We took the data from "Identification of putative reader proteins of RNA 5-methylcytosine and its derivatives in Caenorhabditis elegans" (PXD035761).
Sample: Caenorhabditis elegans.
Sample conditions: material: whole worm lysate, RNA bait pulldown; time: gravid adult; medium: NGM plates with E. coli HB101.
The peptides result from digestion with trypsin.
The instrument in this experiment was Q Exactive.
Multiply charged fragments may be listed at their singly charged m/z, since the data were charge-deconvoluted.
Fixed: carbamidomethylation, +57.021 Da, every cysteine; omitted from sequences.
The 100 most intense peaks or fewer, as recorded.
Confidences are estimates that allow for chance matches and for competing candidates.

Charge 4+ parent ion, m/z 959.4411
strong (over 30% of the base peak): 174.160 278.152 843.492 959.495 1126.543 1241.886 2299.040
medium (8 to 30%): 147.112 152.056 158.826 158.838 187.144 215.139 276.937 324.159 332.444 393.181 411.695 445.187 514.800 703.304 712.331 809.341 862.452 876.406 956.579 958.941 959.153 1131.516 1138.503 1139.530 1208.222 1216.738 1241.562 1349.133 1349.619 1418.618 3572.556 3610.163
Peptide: ITDDLEAHQDPSTLTEQEEQRVCYAQN(+0.98)AVVDMK (prob. 55%); ITDDLEAHQDPSTLTEQEEQRVCYAQ(+0.98)NAVVDMK (prob. 30%)
The fragments leave the site open.
Protein: Acetyl-CoA carboxylase (pod-2, H2L0M0); Protein's organism: Caenorhabditis elegans
Identified fragments, assuming the first:
y1	147.11
a2	187.14
b2	215.14
y2	278.15
y3	393.18
b4	445.19
b13-H2O++	703.30
b13++	712.33
b10	1138.50
y10	1139.53
y23++	1349.13
y19	2299.04